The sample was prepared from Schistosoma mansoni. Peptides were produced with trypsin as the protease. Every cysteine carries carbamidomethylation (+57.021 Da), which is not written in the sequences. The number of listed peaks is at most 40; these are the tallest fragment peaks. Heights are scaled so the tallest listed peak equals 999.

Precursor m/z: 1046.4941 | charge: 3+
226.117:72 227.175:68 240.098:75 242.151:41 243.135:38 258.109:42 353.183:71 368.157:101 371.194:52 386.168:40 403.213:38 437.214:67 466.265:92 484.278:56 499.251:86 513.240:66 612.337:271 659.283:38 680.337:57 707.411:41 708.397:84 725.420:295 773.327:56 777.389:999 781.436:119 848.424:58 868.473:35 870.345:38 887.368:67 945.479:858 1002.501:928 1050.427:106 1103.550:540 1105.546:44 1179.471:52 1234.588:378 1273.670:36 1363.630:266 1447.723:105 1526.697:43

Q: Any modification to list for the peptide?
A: No, none to report.

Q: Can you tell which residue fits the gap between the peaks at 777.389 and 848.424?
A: The gap equals 71.035 and corresponds to alanine (A), which has a residue mass of 71.037.

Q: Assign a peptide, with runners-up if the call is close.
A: ILEQQLPQSSMGANNYEMTGPAPGSVFDR 0.99

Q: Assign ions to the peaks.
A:
437.21  y_3
680.34  y_6
777.39  y_7
848.42  y_8
945.48  y_9
1002.50  y_10
1103.55  y_11
1234.59  y_12
1363.63  y_13
1526.70  y_14
227.18  b_2
484.28  b_4
612.34  b_5
725.42  b_6
466.27  b_4-H2O
707.41  b_6-H2O
708.40  b_6-NH3
226.12  internal-PQ
240.10  internal-EQ-H2O
242.15  internal-QL
243.14  internal-LE
258.11  internal-EQ
353.18  internal-LEQ-H2O
368.16  internal-EQQ-H2O
371.19  internal-LEQ
386.17  internal-EQQ
499.25  internal-LEQQ

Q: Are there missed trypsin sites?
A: No missed sites.

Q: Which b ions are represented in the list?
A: b2, b4, b5 and b6.

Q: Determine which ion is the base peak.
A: The identity of the m/z 777.389 peak is y_7: the last 7 residues (PGSVFDR), charge 1+.